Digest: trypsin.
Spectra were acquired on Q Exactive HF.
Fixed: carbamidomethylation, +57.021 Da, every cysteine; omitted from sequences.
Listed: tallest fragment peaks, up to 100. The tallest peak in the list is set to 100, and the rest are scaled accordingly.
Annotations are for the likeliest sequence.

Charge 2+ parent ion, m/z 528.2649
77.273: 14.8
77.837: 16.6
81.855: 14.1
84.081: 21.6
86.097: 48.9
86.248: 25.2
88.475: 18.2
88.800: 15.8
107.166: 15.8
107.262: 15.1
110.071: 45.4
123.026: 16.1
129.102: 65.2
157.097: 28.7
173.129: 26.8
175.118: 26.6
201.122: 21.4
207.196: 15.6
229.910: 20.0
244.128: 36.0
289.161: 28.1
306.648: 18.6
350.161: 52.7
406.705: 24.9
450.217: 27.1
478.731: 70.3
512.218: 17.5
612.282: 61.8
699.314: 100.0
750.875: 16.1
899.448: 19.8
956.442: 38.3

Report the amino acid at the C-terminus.
R, arginine.

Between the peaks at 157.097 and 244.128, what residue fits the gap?
Between the peaks lies a gap of 87.031, matching serine (S), for which the residue mass is 87.032.

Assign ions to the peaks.
Imm-L/I (86.097) | Imm-H (110.071) | a2 (129.102) | b2 (157.097) | internal SL-CO (173.129) | y1 (175.118) | internal SL (201.122) | b3 (244.128) | y2 (289.161) | y5^2+ (306.648) | y6^2+ (350.161) | y7^2+ (406.705) | y8^2+ (450.217) | y9^2+ (478.731) | y5 (612.282) | y6 (699.314) | y9 (956.442)

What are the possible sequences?
VGSLSGHENR
Match confidence: firm

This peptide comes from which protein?
Uncharacterized protein (ASPBRDRAFT_58241, A0A1L9U9G7), residues 316 to 325.